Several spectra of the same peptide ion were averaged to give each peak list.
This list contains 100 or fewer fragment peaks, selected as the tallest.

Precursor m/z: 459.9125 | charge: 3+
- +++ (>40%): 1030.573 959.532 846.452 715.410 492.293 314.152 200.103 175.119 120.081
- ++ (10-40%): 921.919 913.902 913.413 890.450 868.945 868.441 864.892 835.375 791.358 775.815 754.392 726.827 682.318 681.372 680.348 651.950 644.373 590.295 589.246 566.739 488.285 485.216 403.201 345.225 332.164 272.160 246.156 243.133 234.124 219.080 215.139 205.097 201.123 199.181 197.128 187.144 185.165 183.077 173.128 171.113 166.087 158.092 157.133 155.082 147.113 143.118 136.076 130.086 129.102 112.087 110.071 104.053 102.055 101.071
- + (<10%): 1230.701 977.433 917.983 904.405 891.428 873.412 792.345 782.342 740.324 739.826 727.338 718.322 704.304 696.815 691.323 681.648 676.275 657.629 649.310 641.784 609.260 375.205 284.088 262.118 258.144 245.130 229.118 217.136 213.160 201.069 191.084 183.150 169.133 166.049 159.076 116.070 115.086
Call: MSIAIM[+15.9949]AGVLEAR (confidence 0.99)
Modified residues: oxidation on M6
Formula: C58H104N16O18S2
Peak labels: 102.055 = imm(E); 104.053 = imm(M); 112.087 = imm(R-NH3); 158.092 = y1-NH3; 175.119 = y1; 191.084 = a2; 201.069 = b2-H2O; 219.080 = b2; 246.156 = y2; 272.160 = int(SIA); 314.152 = b3-H2O; 332.164 = b3; 375.205 = a4; 403.201 = b4; 488.285 = y4; 644.373 = y6; 715.410 = y7; 890.450 = b9

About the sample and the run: The sample was prepared from Escherichia coli. Spectra were acquired by HCD fragmentation.